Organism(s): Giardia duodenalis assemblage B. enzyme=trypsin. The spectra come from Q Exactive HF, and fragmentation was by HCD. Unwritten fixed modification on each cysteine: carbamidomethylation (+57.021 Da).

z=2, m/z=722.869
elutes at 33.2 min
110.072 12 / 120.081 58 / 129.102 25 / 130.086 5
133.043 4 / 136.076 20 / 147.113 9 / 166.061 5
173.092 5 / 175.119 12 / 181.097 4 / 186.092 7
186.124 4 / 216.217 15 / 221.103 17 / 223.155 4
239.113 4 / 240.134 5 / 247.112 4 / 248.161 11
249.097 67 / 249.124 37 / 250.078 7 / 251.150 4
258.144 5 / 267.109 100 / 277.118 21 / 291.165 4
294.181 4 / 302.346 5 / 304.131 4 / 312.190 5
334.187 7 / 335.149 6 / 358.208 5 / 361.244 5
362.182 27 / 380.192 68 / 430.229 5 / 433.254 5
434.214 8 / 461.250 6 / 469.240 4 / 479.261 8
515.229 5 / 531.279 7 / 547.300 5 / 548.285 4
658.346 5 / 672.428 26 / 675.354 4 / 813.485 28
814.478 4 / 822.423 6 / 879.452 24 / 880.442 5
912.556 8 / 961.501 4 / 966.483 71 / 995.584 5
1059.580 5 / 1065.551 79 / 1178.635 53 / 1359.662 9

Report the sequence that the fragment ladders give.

In neutral form, the 2+ precursor at m/z 722.869 has a mass of 1443.723 Da.

y series, read from the C-terminus, beginning at water plus a proton (19.018):
y1 175.119: +156.101 = R
y2 335.149: +160.030 = C(+57.02)
y3 434.214: +99.065 = V
y4 547.300: +113.086 = L/I
y5 675.354: +128.054 = Q
y6 822.423: +147.069 = F
y7 879.452: +57.029 = G
y8 966.483: +87.031 = S
y9 1065.551: +99.068 = V
y10 1178.635: +113.084 = L/I
Taking the last y ion from MH+ leaves 266.10 = perhaps E + H (order unknown)

Reading from the N-terminal end, the b series starts at a proton (1.007):
b2 267.109: +266.102 = perhaps E + H (order unknown)
b3 380.192: +113.083 = L/I
b4 479.261: +99.069 = V

Combined: {266.102}LVSGFQLVCR. These steps give only the mass of each gap. L = Leu or Ile.

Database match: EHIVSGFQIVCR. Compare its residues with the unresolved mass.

The gap of 266.102 is EH, calculated 266.102.
Calculated mass 1443.729 Da; observed 1443.723 Da.

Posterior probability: 0.99
Peak labels:
110.07  imm H
120.08  imm F
133.04  imm C(cam)
175.12  y1
223.16  int(HI-CO)
239.11  a2
249.10  b2-H2O
251.15  int(HI)
267.11  b2
335.15  y2
362.18  b3-H2O
380.19  b3
434.21  y3
461.25  b4-H2O
479.26  b4
547.30  y4
548.29  b5-H2O
658.35  y11++
675.35  y5
822.42  y6
879.45  y7
966.48  y8
1065.55  y9
1178.64  y10